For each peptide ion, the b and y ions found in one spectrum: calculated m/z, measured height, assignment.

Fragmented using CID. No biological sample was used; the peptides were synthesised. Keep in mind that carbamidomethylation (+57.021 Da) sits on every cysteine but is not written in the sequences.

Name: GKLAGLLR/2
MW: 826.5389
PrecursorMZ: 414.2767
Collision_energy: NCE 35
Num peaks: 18
175.119 4 y1
185.626 2 b4++
186.124 39 b2
214.137 1 b5++
265.176 1 y5++
288.203 3 y2
299.208 18 b3
321.719 2 y6++
327.221 1 b7++
370.245 19 b4
385.766 5 y7++
401.287 4 y3
427.266 1 b5
458.309 42 y4
529.346 73 y5
540.350 2 b6
642.430 100 y6
653.434 4 b7

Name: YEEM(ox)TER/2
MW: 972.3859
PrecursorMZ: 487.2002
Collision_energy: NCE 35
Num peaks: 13
175.119 17 y1
293.113 53 b2
304.162 6 y2
341.147 1 y5++
405.209 20 y3
405.669 20 y6++
422.156 9 b3
552.245 13 y4
569.191 5 b4
670.239 1 b5
681.287 100 y5
799.281 10 b6
810.330 12 y6

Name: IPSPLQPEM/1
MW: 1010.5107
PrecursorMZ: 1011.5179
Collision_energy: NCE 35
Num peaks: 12
298.176 1 b3
376.154 7 y3
395.229 6 b4
504.212 6 y4
508.313 4 b5
617.296 1 y5
636.372 100 b6
714.349 38 y6
733.424 2 b7
801.381 12 y7
862.467 20 b8
898.434 14 y8

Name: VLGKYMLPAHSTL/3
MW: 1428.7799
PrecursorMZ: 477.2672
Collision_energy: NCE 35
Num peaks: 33
213.160 15 b2
229.124 1 y4++
233.150 1 y2
264.642 1 y5++
270.181 1 b3
281.173 1 b5++
313.169 53 y6++
320.182 1 y3
346.694 3 b6++
369.711 3 y7++
398.276 1 b4
435.231 1 y8++
451.762 1 b8++
457.241 1 y4
487.281 1 b9++
516.763 1 y9++
528.278 2 y5
555.810 2 b10++
561.340 1 b5
580.810 1 y10++
599.326 2 b11++
609.321 100 y11++
625.330 97 y6
649.850 21 b12++
665.863 35 y12++
692.380 19 b6
738.414 3 y7
805.464 21 b7
869.455 1 y8
902.517 1 b8
973.554 1 b9
1032.518 1 y9
1110.613 1 b10

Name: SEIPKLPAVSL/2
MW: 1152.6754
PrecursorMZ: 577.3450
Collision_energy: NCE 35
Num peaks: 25
217.082 21 b2
219.134 50 y2
318.202 4 y3
330.166 25 b3
364.239 2 y7++
383.229 1 b7++
389.239 3 y4
412.766 7 y8++
427.219 2 b4
468.282 24 b9++
469.308 24 y9++
486.292 15 y5
511.798 67 b10++
533.829 9 y10++
555.314 31 b5
599.376 1 y6
668.398 15 b6
727.471 3 y7
765.451 1 b7
824.524 75 y8
836.488 11 b8
935.556 100 b9
937.608 7 y9
1022.588 6 b10
1066.651 1 y10

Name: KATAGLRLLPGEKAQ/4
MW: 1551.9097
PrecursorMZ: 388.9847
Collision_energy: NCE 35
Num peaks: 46
147.076 1 y1
151.097 1 b3++
186.616 1 b4++
200.139 1 b2
215.126 1 b5++
218.114 1 y2
233.482 1 b7+++
238.129 1 y4++
266.640 1 y5++
271.176 1 b8+++
271.668 1 b6++
301.187 1 b3
308.871 4 b9+++
315.166 30 y6++
337.870 1 y9+++
341.222 4 b10+++
346.208 3 y3
349.719 1 b7++
360.229 4 b11+++
372.224 1 b4
375.564 1 y10+++
403.243 1 b12+++
406.261 11 b8++
418.251 1 y12+++
428.250 1 y8++
429.246 1 b5
451.933 1 y13+++
462.803 100 b9++
469.621 3 b14+++
475.251 8 y4
475.612 8 y14+++
506.301 1 y9++
511.329 1 b10++
532.273 14 y5
539.840 3 b11++
542.330 1 b6
591.354 1 y11++
604.362 1 b12++
626.872 1 y12++
629.325 5 y6
668.409 1 b13++
677.396 1 y13++
698.431 1 b7
742.409 1 y7
811.515 1 b8
924.599 1 b9

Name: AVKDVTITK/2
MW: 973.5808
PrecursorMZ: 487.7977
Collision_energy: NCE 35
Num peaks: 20
147.113 2 y1
171.113 7 b2
207.621 1 b4++
248.160 6 y2
257.155 1 b5++
281.184 1 y5++
299.208 1 b3
361.245 2 y3
402.745 100 y7++
414.235 6 b4
452.279 10 y8++
462.292 6 y4
513.303 2 b5
561.361 12 y5
614.351 2 b6
676.388 37 y6
727.435 5 b7
804.483 28 y7
828.483 5 b8
903.551 1 y8

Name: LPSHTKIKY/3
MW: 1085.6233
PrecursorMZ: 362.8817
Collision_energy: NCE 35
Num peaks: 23
182.081 2 y1
211.144 2 b2
212.134 1 y3++
218.121 1 b4++
268.645 1 b5++
276.181 1 y4++
298.176 1 b3
310.176 1 y2
326.705 2 y5++
332.692 1 b6++
389.235 1 b7++
395.235 3 y6++
423.260 1 y3
435.235 1 b4
438.751 14 y7++
453.282 4 b8++
487.277 100 y8++
551.355 1 y4
652.403 1 y5
664.378 1 b6
777.462 1 b7
789.462 1 y6
876.494 1 y7

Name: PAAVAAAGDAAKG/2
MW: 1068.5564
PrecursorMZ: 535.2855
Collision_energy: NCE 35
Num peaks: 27
169.097 12 b2
204.134 6 y2
240.134 32 b3
275.171 4 y3
295.151 1 y7++
330.669 1 y8++
339.203 33 b4
346.208 13 y4
366.188 1 y9++
410.240 30 b5
451.241 2 y11++
461.235 12 y5
481.277 32 b6
497.769 15 b12++
518.257 43 y6
552.314 25 b7
589.294 35 y7
609.336 9 b8
660.331 59 y8
724.362 11 b9
731.368 100 y9
795.400 11 b10
830.437 24 y10
866.437 33 b11
901.474 37 y11
972.511 5 y12
994.532 1 b12

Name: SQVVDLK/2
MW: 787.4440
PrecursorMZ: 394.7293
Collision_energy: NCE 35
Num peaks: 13
147.113 9 y1
216.098 52 b2
260.197 48 y2
287.184 2 y5++
315.166 17 b3
351.213 5 y6++
375.224 6 y3
414.235 3 b4
474.292 26 y4
529.262 35 b5
573.361 100 y5
642.346 14 b6
701.419 1 y6